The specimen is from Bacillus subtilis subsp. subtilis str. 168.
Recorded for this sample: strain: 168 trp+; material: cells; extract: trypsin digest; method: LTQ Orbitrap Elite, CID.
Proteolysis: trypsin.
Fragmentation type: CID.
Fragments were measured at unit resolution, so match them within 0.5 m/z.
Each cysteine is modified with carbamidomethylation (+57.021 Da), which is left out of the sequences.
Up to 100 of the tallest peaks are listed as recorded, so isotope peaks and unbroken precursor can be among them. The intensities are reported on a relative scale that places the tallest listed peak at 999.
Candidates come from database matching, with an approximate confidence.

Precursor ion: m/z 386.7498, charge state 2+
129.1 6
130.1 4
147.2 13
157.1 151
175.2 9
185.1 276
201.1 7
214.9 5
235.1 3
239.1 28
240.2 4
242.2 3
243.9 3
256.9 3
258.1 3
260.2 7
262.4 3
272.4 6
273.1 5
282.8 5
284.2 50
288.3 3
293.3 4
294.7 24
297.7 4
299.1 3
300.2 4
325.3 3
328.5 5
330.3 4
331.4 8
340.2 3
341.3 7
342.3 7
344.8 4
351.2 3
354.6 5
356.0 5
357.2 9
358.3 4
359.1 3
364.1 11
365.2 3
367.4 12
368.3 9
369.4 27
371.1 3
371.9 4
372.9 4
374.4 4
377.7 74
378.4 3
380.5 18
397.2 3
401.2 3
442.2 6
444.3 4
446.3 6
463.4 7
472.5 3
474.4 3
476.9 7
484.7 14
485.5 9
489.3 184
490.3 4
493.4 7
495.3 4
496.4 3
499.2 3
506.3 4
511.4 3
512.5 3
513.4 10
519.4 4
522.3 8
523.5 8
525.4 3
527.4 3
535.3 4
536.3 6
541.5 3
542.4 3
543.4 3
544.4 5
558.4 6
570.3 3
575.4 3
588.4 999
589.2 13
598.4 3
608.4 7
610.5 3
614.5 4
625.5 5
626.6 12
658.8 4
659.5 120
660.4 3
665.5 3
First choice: LAVTGAIK
Assignment confidence: 99%
Modified residues: none; Chemical formula: C35H65N9O10; Calculated monoisotopic mass: 771.4854 Da; Mass error: -0.5 ppm; Intensity explained: 78%; Backbone bonds with an ion: 3 of 7; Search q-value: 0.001; Species: Bacillus subtilis; Residues the ladder does not order: T4-K8
Interpreted peaks:
* 588.4 = y6
* 185.1 = b2
* 489.3 = y5
* 157.1 = a2
* 659.5 = y7
* 377.7 = parent-H2O++
* 284.2 = b3
* 294.7 = y6++
* 490.3 = y5 isotope
* 660.4 = y7 isotope